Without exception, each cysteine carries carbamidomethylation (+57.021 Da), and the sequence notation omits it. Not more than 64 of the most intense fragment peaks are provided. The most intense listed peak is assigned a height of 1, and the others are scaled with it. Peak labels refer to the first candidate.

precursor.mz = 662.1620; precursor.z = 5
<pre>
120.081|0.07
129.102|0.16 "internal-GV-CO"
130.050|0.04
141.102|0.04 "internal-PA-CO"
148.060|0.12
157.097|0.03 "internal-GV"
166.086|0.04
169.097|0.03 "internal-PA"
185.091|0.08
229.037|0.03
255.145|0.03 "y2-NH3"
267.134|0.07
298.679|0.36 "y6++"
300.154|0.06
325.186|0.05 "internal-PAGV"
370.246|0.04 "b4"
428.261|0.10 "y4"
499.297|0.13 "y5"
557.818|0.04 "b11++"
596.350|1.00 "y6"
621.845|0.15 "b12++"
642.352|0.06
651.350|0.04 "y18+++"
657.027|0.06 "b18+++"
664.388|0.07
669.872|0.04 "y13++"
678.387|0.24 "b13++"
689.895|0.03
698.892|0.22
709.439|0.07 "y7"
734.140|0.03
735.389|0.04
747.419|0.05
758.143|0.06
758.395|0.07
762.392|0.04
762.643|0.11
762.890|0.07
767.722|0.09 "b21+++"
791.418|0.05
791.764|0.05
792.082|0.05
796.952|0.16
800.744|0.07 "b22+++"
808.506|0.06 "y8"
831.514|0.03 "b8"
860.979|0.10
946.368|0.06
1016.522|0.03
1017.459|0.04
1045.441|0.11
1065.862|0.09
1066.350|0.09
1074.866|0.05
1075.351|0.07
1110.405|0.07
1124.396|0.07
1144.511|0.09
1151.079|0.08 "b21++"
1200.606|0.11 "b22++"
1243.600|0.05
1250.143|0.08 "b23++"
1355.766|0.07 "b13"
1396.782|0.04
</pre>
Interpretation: KAAVKGYLGPEQLPDCLKGCDVVVIPAGVPR [0.90]
Molecular formula: C147H244N40O42S2
Precursor error: +3.3 ppm
Explained intensity: 55%
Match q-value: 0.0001
Residues whose order the peaks leave open: K1-V4, K5-L8, G9-E11, P14-K18, G19-D21, G28-R31

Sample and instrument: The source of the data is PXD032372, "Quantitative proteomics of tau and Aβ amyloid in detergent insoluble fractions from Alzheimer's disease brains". In terms of species, the sample is from Homo sapiens. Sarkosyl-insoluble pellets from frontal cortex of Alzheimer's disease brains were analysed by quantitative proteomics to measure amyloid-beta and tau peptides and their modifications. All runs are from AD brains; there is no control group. Proteolysis: Lys-N. The mass spectrometer used was Orbitrap Eclipse, with HCD as the fragmentation method.